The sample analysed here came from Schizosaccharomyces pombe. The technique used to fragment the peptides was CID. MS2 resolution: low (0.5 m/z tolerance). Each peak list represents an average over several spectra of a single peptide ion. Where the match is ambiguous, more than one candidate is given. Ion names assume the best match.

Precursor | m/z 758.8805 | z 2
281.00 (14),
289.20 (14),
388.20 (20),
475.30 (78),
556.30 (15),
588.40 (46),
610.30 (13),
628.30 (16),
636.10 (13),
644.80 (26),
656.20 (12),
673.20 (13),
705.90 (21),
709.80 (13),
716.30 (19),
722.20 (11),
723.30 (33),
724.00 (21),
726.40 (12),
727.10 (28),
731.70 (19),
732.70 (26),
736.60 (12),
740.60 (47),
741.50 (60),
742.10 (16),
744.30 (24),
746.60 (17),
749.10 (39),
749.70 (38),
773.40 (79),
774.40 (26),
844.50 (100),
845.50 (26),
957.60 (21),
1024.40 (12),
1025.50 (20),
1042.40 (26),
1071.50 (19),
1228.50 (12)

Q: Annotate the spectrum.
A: y2 +NR = 289.20 | y3 +V = 388.20 | y4 +S = 475.30 | y5 +L = 588.40 | y6 +Q = 716.30 | y7 +G = 773.40 | y8 +A = 844.50 | y9 +L = 957.60 | y10 +N = 1071.50 | y12 2+ +GC(+57.02) = 644.80 | b6 = 673.20 | b7 +A = 744.30 | b10 +GQL = 1042.40 | b12 +SV = 1228.50 | b6-NH3 = 656.20 | b7-H2O = 726.40 | b10-H2O = 1024.40 | b10-NH3 = 1025.50 | precursor-H2O 2+ = 749.70 | y7 iso1 = 774.40 | y8 iso1 = 845.50

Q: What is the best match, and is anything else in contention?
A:
- VEGC(+57.02)NLAGQLSVNR, very high